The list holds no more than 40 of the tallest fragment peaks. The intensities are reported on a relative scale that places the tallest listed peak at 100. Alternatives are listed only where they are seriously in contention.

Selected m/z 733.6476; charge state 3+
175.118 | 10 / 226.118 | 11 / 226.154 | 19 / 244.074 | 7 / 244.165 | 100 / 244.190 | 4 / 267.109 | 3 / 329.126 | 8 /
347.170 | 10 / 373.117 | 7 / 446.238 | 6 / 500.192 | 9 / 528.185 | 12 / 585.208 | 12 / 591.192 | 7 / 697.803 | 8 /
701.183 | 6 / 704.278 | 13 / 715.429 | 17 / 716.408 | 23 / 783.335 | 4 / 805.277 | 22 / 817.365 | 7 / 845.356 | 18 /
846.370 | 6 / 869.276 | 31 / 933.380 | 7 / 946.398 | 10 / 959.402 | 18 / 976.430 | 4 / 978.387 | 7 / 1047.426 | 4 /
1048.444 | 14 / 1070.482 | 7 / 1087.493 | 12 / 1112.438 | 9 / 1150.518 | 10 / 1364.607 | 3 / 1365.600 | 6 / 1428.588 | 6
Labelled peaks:
y2	244.165
y9	1112.438
b4	528.185
b5	585.208
b7	845.356
b8	959.402
b9	1087.493
b16^2+	978.387
y2-18	226.154
y9-64	1048.444
b2-18	244.074
b3-18	373.117
a4	500.192
a7	817.365
EH internal	267.109
PAC(cam) internal	329.126
PAC(cam)M(ox)D internal	591.192
Top candidate: C(cam)TEHGFINKPAC(cam)M(ox)DYDPK [high]
Formula: C93H139N25O31S3
Calculated mass: 2197.9231 Da
Cleavages seen: 6 of 17
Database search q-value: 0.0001
From protein: LLGL (MEDL_1869, A0A8S3PRL2)
Residues: 235-252
Precursor neutral mass: 2197.921 Da
Stretches of unproven order: C1-H4, F6-I7, P10-D16, P17-K18

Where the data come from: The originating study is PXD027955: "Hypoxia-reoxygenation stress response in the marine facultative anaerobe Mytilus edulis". Source organism: Mytilus edulis. Recorded for this sample: material: digestive gland mitochondria; extract: phosphoprotein enrichment; treatment: normoxic control. The proteins had been digested by trypsin. Instrument used: Q Exactive.